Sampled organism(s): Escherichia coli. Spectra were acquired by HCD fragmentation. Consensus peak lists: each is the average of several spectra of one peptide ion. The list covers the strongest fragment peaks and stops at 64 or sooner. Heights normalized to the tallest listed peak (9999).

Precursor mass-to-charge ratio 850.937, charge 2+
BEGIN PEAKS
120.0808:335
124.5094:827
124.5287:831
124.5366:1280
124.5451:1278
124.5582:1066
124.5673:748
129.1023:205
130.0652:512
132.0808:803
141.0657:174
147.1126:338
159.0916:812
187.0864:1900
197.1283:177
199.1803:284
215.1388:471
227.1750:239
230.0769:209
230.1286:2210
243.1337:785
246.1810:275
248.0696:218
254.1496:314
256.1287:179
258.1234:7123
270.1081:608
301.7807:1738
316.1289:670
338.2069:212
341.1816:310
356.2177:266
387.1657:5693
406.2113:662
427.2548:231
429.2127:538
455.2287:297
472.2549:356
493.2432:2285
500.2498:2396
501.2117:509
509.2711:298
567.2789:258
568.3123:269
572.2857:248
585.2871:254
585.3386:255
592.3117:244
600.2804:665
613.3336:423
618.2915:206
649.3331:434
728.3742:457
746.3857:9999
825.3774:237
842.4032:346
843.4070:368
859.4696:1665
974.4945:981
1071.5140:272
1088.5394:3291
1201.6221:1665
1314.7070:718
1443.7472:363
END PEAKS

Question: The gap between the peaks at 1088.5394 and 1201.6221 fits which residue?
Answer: Spacing 113.0827 -> leucine or isoleucine (L/I), residue mass 113.0841.

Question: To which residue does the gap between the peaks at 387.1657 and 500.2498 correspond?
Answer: gap=113.0841; residue=leucine or isoleucine (L/I); residue mass=113.0841

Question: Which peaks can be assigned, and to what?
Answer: 147.1126 is y1 +K | 246.1810 is y2 +V | 406.2113 is y3 +C(+57.02) | 493.2432 is y4 +S | 592.3117 is y5 +V | 649.3331 is y6 +G | 746.3857 is y7 +P | 859.4696 is y8 +I | 974.4945 is y9 +D | 1088.5394 is y10 +N | 1201.6221 is y11 +I | 1314.7070 is y12 +L | 1443.7472 is y13 +E | 258.1234 is b2 +AW | 387.1657 is b3 +E | 500.2498 is b4 +L | 613.3336 is b5 +I | 842.4032 is b7 +ND | 129.1023 is y1-H2O | 728.3742 is y7-H2O | 1071.5140 is y10-NH3 | 825.3774 is b7-NH3 | 230.1286 is a2 | 472.2549 is a4 | 585.3386 is a5 | 199.1803 is internal LI-CO | 215.1388 is internal EL-CO | 227.1750 is internal LI | 230.0769 is internal ND | 243.1337 is internal EL | 248.0696 is internal SC(+57.02) | 254.1496 is internal PGV | 316.1289 is internal WE | 338.2069 is internal ELI-H2O | 341.1816 is internal PGVS | 356.2177 is internal ELI | 429.2127 is internal WEL | 501.2117 is internal PGVSC(+57.02) | 600.2804 is internal PGVSC(+57.02)V | 159.0916 is Imm-W | 843.4070 is b7 isotope

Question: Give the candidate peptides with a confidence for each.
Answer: AWELINDIPGVSC(+57.02)VK
Assignment confidence: 99%
Not ruled out: none close

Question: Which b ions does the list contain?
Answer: b2, b3, b4, b5 and b7.